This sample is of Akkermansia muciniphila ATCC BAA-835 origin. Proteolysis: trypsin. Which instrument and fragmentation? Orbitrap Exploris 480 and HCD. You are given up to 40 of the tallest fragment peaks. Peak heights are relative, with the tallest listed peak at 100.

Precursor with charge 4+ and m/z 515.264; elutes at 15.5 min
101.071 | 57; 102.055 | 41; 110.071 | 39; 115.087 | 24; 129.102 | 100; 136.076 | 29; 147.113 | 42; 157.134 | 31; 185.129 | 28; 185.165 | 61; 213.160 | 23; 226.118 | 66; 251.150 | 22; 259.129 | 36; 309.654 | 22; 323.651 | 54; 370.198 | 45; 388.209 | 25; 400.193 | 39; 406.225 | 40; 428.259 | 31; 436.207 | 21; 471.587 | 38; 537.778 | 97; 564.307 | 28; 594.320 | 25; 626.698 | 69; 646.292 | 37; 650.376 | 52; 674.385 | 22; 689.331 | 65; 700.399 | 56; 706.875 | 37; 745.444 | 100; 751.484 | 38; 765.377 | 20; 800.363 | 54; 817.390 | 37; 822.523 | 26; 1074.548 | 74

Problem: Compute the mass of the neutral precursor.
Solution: The value is 2057.027 Da, the product of (m/z − 1.00728) and 4.

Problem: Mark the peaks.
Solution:
101.071	Imm-Q
102.055	Imm-E
110.071	Imm-H
129.102	y1-18
136.076	Imm-Y
147.113	y1
251.150	b2
259.129	b4^2
323.651	b5^2
370.198	b3-18
388.209	b3
436.207	b7^2
471.587	y11^3
537.778	y8^2
594.320	y9^2
646.292	b5
706.875	y11^2
765.377	internal PNYRPH
1074.548	y8

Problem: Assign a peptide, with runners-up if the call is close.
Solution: HLHEEPQIPNYRPHYK (0.99)